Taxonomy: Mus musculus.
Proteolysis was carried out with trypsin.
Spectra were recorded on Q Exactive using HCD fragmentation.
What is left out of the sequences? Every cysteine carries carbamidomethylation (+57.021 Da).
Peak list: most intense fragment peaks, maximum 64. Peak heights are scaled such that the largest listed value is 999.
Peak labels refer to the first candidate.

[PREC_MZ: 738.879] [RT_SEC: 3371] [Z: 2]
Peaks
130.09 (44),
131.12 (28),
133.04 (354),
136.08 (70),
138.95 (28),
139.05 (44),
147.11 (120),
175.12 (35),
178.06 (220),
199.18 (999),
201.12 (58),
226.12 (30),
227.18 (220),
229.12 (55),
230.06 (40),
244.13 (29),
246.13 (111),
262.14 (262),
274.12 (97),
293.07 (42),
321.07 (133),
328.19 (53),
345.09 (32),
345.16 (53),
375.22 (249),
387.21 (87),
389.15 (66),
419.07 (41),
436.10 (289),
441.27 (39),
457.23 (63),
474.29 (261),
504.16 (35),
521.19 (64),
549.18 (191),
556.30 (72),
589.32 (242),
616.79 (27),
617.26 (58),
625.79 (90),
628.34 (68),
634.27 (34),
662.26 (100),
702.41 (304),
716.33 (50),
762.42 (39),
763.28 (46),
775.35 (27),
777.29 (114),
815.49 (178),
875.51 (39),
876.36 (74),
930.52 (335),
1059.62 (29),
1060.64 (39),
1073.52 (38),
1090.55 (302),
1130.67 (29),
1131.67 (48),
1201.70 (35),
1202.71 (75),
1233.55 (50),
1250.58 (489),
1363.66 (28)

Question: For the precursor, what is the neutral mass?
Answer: A neutral mass of 1475.743 Da follows from (m/z − 1.00728) × 2.

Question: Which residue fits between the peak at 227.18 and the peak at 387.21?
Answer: Observed 160.03, residue mass 160.03, matched to cysteine (C) with carbamidomethylation.

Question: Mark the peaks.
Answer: 147.11 -> y1 +K, 262.14 -> y2 +D, 375.22 -> y3 +L, 474.29 -> y4 +V, 589.32 -> y5 +D, 702.41 -> y6 +L, 815.49 -> y7 +I, 930.52 -> y8 +D, 1090.55 -> y9 +C, 1250.58 -> y10 +C, 625.79 -> y10^2, 1363.66 -> y11 +I, 227.18 -> b2 +LI, 387.21 -> b3 +C, 662.26 -> b5 +CD, 775.35 -> b6 +I, 130.09 -> y1-NH3, 244.13 -> y2-H2O, 1073.52 -> y9-NH3, 1233.55 -> y10-NH3, 616.79 -> y10-H2O^2, 199.18 -> a2, 634.27 -> a5, 201.12 -> DI-CO internal, 229.12 -> DI internal, 246.13 -> IC-CO internal, 274.12 -> IC internal, 293.07 -> CC-CO internal, 321.07 -> CC internal, 328.19 -> LDV internal, 389.15 -> CDI internal, 436.10 -> CCD internal, 441.27 -> ILDV internal, 457.23 -> DILD internal, 549.18 -> ICCD internal, 133.04 -> imm. C(cam)

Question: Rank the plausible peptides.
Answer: LICCDILDVLDK
Posterior probability: 0.99
Competing matches: none close

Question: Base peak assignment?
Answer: The peak at m/z 199.18 comes from a2, that is, the first 2 residues (LI), charge 1+, minus CO.